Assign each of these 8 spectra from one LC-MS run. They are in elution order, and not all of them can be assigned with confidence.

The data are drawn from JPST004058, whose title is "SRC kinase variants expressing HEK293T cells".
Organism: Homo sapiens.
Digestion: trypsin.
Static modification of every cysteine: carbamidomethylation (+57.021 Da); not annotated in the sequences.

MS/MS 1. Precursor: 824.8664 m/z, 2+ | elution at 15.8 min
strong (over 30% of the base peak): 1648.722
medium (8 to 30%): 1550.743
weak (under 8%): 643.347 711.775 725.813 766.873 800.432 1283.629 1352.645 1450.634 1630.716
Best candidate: TPS[Phospho]PAAEDAREPEAK
Chance of being right: 0.60
Next best: other - 0.40
Annotated peaks: 800.432 = y(7)+; 1283.629 = y(12)+; 1450.634 = y(13)+; 725.813 = y(13)++; 1352.645 = y(13)-H3PO4+; 1648.722 = prec+

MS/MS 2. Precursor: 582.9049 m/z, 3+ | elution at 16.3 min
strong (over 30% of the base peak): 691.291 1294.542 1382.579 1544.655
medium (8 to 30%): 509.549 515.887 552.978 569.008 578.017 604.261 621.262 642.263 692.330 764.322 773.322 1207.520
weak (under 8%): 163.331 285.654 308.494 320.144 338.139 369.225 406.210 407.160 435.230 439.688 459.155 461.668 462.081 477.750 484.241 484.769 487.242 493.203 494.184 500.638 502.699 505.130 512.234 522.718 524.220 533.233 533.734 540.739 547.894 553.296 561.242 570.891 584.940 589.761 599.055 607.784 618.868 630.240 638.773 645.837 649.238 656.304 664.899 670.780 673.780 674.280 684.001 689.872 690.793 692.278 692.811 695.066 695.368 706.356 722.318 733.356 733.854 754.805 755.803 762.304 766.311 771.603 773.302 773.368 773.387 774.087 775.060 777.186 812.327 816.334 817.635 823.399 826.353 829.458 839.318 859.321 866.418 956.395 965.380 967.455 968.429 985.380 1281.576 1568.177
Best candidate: DSYSSSRSDLY[Phospho]SSGR
Chance of being right: 0.98
Next best: none found
Mods: phosphorylation on Y11
Formula: C67H104N21O32P
Monoisotopic mass: 1745.6894 Da
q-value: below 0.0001
Annotated peaks: 406.210 = y(4)+; 649.238 = y(5)+; 762.304 = y(6)+; 1207.520 = y(10)+; 604.261 = y(10)++; 1294.542 = y(11)+; 691.291 = y(12)++; 1544.655 = y(13)+; 816.334 = y(14)++; 985.380 = b(9)+; 493.203 = b(9)++; 859.321 = y(7)-H2O+; 638.773 = y(11)-H2O++; 764.322 = y(13)-NH3++; 766.311 = b(7)-NH3+; 540.739 = b(10)-H2O++; 338.139 = a(3)+

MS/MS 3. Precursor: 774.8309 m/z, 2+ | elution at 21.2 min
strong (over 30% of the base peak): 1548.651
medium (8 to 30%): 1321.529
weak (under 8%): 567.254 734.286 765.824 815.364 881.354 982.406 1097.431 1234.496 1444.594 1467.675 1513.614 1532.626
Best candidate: NISHDTFGTTY[Phospho]GR
Chance of being right: 0.95
Next best: none found
Mods: phosphorylation on Y11
Formula: C63H94N19O25P
Monoisotopic mass: 1547.6406 Da
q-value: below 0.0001
Annotated peaks: 734.286 = y(6)+; 881.354 = y(7)+; 982.406 = y(8)+; 1097.431 = y(9)+; 1234.496 = y(10)+; 1321.529 = y(11)+; 567.254 = b(5)+; 815.364 = b(7)+; 765.824 = prec-H2O++; 1548.651 = prec+

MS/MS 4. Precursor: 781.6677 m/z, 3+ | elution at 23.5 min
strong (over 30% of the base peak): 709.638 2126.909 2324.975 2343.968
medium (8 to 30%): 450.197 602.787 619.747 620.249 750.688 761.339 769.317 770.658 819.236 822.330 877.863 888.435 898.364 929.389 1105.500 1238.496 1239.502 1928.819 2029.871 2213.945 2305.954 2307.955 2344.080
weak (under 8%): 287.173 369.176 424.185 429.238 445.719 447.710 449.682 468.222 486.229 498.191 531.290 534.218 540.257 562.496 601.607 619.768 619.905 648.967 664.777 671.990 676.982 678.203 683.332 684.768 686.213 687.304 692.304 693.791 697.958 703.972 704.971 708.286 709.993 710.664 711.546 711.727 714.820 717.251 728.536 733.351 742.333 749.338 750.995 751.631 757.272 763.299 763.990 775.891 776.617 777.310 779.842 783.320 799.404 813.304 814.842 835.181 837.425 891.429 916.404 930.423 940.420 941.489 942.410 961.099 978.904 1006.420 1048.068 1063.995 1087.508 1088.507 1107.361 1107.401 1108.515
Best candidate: ESPTASKPCFPENESS[Phospho]PSSPK
Chance of being right: 0.40
Next best: ESPTASKPCFPENESSPSS[Phospho]PK - 0.20; ESPTASKPCFPENES[Phospho]SPSSPK - 0.15; ESPTASKPCFPENESSPS[Phospho]SPK - 0.10
Annotated peaks for the leading candidate: 769.317 = y(7)+; 898.364 = y(8)+; 449.682 = y(8)++; 1238.496 = y(11)+; 619.747 = y(11)++; 929.389 = y(16)++; 1928.819 = y(17)+; 2029.871 = y(18)+; 2126.909 = y(19)+; 709.638 = y(19)+++; 2213.945 = y(20)+; 486.229 = b(5)+; 1105.500 = b(10)+; 498.191 = y(9)-NH3++; 684.768 = y(12)-NH3++; 813.304 = y(14)-NH3++; 1006.420 = y(18)-H2O++; 683.332 = b(7)-H2O+; 940.420 = b(9)-H2O+; 1087.508 = b(10)-H2O+; 714.820 = b(13)-NH3++; 287.173 = internal ASK; 369.176 = internal PSSP; 1088.507 = b(10)-H2O+ isotope; 1239.502 = y(11)+ isotope

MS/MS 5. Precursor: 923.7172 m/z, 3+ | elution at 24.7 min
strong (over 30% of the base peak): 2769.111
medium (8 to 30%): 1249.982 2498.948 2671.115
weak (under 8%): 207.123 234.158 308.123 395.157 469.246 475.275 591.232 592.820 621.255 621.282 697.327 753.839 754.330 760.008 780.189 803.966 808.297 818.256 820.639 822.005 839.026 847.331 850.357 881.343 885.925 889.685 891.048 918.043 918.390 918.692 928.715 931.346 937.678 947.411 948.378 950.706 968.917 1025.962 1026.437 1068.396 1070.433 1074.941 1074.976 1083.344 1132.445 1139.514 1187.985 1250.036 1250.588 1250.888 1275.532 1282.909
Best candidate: GYSSPEPDIQDSSGSEAQS[Phospho]VKPS[Phospho]TR
Chance of being right: 0.10
Next best: GYSSPEPDIQDSSGS[Phospho]EAQSVKPS[Phospho]TR - 0.05; GYSSPEPDIQDS[Phospho]SGSEAQSVKPS[Phospho]TR - 0.05; GYSSPEPDIQDSS[Phospho]GSEAQSVKPS[Phospho]TR - 0.05; other - 0.75
Annotated peaks for the leading candidate: 968.917 = y(17)++; 1026.437 = y(18)++; 1074.941 = y(19)++; 1187.985 = y(21)++; 850.357 = y(23)+++; 308.123 = b(3)+; 395.157 = b(4)+; 621.255 = b(6)+; 1025.962 = y(19)-H3PO4++; 891.048 = prec-H3PO4+++; 918.043 = prec-NH3+++

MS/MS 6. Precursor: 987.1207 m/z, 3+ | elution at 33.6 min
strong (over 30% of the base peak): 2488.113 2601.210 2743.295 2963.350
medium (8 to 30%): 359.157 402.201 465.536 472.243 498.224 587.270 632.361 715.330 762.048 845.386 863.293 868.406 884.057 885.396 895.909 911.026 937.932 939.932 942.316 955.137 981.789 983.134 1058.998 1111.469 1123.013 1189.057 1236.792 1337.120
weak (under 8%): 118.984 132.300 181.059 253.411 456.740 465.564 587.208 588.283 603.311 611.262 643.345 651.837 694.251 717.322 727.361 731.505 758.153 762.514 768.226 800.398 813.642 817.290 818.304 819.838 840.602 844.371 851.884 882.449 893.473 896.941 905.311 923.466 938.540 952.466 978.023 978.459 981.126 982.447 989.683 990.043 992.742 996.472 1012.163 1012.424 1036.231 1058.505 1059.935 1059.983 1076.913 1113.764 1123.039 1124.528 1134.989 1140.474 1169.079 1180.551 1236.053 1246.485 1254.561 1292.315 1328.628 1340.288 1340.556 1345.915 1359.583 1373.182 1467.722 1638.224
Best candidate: SEAALDQEQITAAY[Phospho]SVEHNQLEAHPK
Chance of being right: 0.85
Next best: other - 0.15
Mods: phosphorylation on Y14
Formula: C123H192N35O48P
Monoisotopic mass: 2958.3397 Da
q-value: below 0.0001
Annotated peaks: 851.884 = y(14)++; 937.932 = y(16)++; 1058.505 = y(18)++; 1123.013 = y(19)++; 2488.113 = y(21)+; 2601.210 = y(22)+; 2743.295 = y(24)+; 359.157 = b(4)+; 472.243 = b(5)+; 587.270 = b(6)+; 715.330 = b(7)+; 844.371 = b(8)+; 1328.628 = b(13)+; 1012.424 = b(18)++; 1254.561 = b(22)++; 1236.053 = y(21)-NH3++; 981.126 = prec-H2O+++; 1058.998 = y(18)++ isotope

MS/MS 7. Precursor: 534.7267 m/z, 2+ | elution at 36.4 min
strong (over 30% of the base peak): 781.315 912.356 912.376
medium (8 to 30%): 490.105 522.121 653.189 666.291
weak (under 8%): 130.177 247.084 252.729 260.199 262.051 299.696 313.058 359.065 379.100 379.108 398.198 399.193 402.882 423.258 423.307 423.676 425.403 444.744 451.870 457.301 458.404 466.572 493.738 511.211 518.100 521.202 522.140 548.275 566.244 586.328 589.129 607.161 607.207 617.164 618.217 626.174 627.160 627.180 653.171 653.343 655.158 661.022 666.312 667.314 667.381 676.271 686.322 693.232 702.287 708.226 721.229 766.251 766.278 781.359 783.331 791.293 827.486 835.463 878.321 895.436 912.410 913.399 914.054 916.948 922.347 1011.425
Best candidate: GVMDY[Phospho]YLK
Chance of being right: 0.75
Next best: GVMDYY[Phospho]LK - 0.20
Annotated peaks for the leading candidate: 260.199 = y(2)+; 423.258 = y(3)+; 666.291 = y(4)+; 781.315 = y(5)+; 912.356 = y(6)+; 1011.425 = y(7)+; 922.347 = b(7)+; 359.065 = internal DY[Phospho]; 490.105 = internal MDY[Phospho]; 653.171 = internal MDY[Phospho]Y

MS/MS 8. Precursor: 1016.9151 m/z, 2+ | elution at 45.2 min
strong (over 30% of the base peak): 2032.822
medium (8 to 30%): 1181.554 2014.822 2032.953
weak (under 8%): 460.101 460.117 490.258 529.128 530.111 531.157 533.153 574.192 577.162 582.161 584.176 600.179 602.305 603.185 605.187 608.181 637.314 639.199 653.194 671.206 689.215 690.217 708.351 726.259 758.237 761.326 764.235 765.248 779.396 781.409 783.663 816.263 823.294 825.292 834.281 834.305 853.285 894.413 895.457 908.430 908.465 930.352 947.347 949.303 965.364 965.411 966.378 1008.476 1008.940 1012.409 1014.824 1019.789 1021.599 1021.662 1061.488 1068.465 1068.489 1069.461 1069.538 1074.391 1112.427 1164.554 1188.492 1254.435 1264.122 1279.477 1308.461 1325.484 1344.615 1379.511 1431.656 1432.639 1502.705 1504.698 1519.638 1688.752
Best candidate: TY[Phospho]DAASYICEAAFDEVK
Chance of being right: 0.99
Next best: none found
Mods: phosphorylation on Y2
Formula: C86H126N19O34PS
Monoisotopic mass: 2031.8173 Da
Annotated peaks: 490.258 = y(4)+; 637.314 = y(5)+; 708.351 = y(6)+; 779.396 = y(7)+; 908.430 = y(8)+; 1068.465 = y(9)+; 1181.554 = y(10)+; 1344.615 = y(11)+; 1431.656 = y(12)+; 1502.705 = y(13)+; 1688.752 = y(15)+; 966.378 = y(16)++; 460.117 = b(3)+; 531.157 = b(4)+; 689.215 = b(6)+; 965.364 = b(8)+; 1254.435 = b(10)+; 1325.484 = b(11)+; 584.176 = b(5)-H2O+; 671.206 = b(6)-H2O+; 834.281 = b(7)-H2O+; 947.347 = b(8)-H2O+; 2032.822 = prec+; 1069.461 = y(9)+ isotope